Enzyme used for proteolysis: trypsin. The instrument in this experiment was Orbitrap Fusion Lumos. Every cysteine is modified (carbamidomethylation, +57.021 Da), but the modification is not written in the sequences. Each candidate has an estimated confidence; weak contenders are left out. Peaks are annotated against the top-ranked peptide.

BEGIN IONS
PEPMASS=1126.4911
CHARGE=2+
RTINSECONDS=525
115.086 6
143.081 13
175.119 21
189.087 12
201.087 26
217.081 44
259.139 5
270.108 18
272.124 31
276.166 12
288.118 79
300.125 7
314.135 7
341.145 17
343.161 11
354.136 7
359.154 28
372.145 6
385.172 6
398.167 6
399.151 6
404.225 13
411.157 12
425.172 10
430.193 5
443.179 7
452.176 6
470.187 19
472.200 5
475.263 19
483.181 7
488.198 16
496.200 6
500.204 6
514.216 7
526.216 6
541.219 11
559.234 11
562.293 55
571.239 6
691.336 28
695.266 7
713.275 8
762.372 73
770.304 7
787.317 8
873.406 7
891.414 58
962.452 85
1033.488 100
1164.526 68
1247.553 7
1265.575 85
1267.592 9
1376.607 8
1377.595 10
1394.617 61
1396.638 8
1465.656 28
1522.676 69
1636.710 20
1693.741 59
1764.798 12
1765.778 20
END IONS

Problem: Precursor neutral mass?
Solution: M = (m/z − 1.00728) × 2 = 2250.968 Da.

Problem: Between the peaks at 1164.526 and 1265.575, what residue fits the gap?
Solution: The gap equals 101.049 and corresponds to threonine (T), which has a residue mass of 101.048.

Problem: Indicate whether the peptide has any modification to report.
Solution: No, none to report.

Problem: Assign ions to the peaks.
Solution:
mz,ion
175.119,y1 +R
276.166,y2 +T
404.225,y3 +Q
475.263,y4 +A
562.293,y5 +S
691.336,y6 +E
762.372,y7 +A
891.414,y8 +E
962.452,y9 +A
1033.488,y10 +A
1164.526,y11 +M
1265.575,y12 +T
1394.617,y13 +E
1465.656,y14 +A
1522.676,y15 +G
1636.710,y16 +N
1693.741,y17 +G
217.081,b2 +SE
288.118,b3 +A
359.154,b4 +A
488.198,b5 +E
559.234,b6 +A
787.317,b9 +GNG
259.139,y2-NH3
873.406,y8-H2O
1376.607,y13-H2O
1377.595,y13-NH3
270.108,b3-H2O
341.145,b4-H2O
470.187,b5-H2O
541.219,b6-H2O
713.275,b8-NH3
189.087,a2
115.086,internal-AA-CO
143.081,internal-AA
201.087,internal-EA
272.124,internal-EAA
343.161,internal-AAEA

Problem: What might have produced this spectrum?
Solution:
#1 SEAAEAGNGAETMAAEAESAQTR 99%

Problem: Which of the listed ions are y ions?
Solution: y1, y2, y3, y4, y5, y6, y7, y8, y9, y10, y11, y12, y13, y14, y15, y16 and y17.

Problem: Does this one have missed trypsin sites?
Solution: None.